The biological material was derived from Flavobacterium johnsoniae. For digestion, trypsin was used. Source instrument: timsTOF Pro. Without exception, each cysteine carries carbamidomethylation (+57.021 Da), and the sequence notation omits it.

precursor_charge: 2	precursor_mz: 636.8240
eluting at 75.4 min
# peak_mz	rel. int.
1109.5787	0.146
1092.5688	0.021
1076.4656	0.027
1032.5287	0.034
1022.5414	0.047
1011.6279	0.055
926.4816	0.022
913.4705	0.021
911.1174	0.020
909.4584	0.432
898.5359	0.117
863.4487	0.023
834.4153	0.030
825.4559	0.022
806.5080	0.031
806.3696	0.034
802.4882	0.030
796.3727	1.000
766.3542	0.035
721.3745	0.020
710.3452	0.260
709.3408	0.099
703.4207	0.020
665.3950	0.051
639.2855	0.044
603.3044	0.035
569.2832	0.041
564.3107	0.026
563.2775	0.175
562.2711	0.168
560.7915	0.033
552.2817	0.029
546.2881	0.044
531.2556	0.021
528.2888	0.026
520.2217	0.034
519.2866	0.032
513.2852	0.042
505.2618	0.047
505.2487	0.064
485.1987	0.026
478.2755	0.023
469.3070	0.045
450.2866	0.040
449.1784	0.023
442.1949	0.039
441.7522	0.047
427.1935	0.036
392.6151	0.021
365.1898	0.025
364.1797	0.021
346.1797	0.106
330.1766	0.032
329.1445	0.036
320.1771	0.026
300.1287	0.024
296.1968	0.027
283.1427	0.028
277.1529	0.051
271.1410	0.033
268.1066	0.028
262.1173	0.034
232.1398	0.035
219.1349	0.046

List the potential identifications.
YSILSFGWSGR
Reliability: almost certain

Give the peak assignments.
m/z 232.1398: y2
m/z 346.1797: b3-18
m/z 364.1797: b3
m/z 505.2487: y4
m/z 546.2881: b5-18
m/z 562.2711: y5
m/z 564.3107: b5
m/z 709.3408: y6
m/z 796.3727: y7
m/z 909.4584: y8
m/z 1022.5414: y9
m/z 1109.5787: y10

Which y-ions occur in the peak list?
y2, y4, y5, y6, y7, y8, y9 and y10.

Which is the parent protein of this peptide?
Quinol:cytochrome c oxidoreductase quinone-binding subunit 1 (SAMN05444388_101279, A0A1M6RBZ0), residues 203 to 213 (other genes whose proteins hold it: 1).

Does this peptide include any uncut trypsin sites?
Count: 0.

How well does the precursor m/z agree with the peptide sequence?
Calculation gives m/z 636.8222, hence an error of +2.8 ppm.